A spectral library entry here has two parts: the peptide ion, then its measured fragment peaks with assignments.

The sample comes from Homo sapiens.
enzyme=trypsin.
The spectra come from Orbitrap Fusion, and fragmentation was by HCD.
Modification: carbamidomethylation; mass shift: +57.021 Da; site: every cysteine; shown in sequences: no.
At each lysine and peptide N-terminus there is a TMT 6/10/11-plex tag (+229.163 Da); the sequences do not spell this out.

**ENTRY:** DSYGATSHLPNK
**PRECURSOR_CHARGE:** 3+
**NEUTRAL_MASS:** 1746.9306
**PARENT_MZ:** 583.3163
175.12	0.09
197.10	0.10 "int(SH-CO)"
223.15	0.05 "int(HL-CO)"
225.10	0.05 "int(SH)"
226.27	0.09
230.17	0.55 "whole tag"
248.18	0.10
251.15	0.05 "int(HL)"
294.19	0.07 "y3(2+)"
345.20	0.05 "b1"
376.27	0.35 "y1"
403.70	0.05
432.23	0.06 "b2"
490.32	0.19 "y2"
510.75	0.07
515.74	0.08 "b8-H2O(2+)"
529.30	0.05
551.83	0.20
562.67	0.08
574.82	0.04
587.37	1.00 "y3"
595.29	0.06 "b3"
600.34	0.04
652.31	0.15 "b4"
695.36	0.06 "a5"
700.46	0.12 "y4"
723.35	0.24 "b5"
780.38	0.04
796.41	0.05
796.95	0.05
806.39	0.09 "b6-H2O"
824.40	0.28 "b6"
875.41	0.05
883.43	0.11 "a7"
893.42	0.32 "b7-H2O"
911.43	0.47 "b7"
1007.51	0.06
1008.52	0.07
1009.54	0.07
1010.53	0.04
Certainty: 0.99

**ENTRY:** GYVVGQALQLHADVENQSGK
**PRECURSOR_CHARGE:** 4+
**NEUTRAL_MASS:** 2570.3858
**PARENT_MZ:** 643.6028
120.08	0.16
136.08	0.25 "imm. Y"
159.11	0.21
175.12	0.16
186.09	0.20 "int(GQ)"
226.08	0.15
226.27	0.21
230.17	0.86 "whole tag"
248.18	0.32
272.20	0.13
324.13	0.14 "int(HAD)"
329.24	0.25
376.27	0.55 "y1"
433.30	1.00 "y2"
450.25	0.36 "b2"
452.76	0.17
472.30	0.13
473.33	0.13
497.33	0.23
520.33	0.91 "y3"
549.32	0.68 "b3"
552.37	0.14
573.34	0.38
580.36	0.32
586.33	0.26
612.38	0.29
648.39	0.53 "b4"
697.40	0.16
698.41	0.22 "b11(2+)"
699.42	0.23
705.41	0.17 "b5"
791.43	0.47 "b13(2+)"
813.43	0.14
833.47	0.25 "b6"
900.46	0.25
904.51	0.28 "b7"
905.50	0.23 "b15(2+)"
1017.60	0.17 "b8"
1145.64	0.22 "b9"
1258.74	0.15 "b10"
Certainty: 0.99

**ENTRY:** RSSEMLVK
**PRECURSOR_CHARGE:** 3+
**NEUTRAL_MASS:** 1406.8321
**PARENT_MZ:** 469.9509
136.08	0.12
173.15	0.05
175.12	0.16
188.16	0.09
219.15	0.05
226.27	0.10
230.17	0.88 "whole tag"
248.18	0.17
287.19	0.10
289.21	0.05
331.19	0.06
345.19	0.14 "b4(2+)"
376.27	0.49 "y1"
396.71	0.05
406.26	0.05
410.71	0.10 "b5(2+)"
434.26	0.08
453.26	0.06
475.34	0.21 "y2"
495.29	0.05
505.32	0.13
535.30	0.07
563.30	0.15
581.31	0.19
588.43	0.08 "y3"
624.85	0.06
625.35	0.14
625.86	0.12
652.38	0.09
672.35	0.10 "b4-NH3"
709.41	0.21
763.42	0.06
764.42	0.07
766.43	0.05
780.45	0.37
781.44	1.00
784.45	0.71
803.38	0.05 "b5-NH3"
820.41	0.07 "b5"
933.50	0.05 "b6"
Certainty: 0.99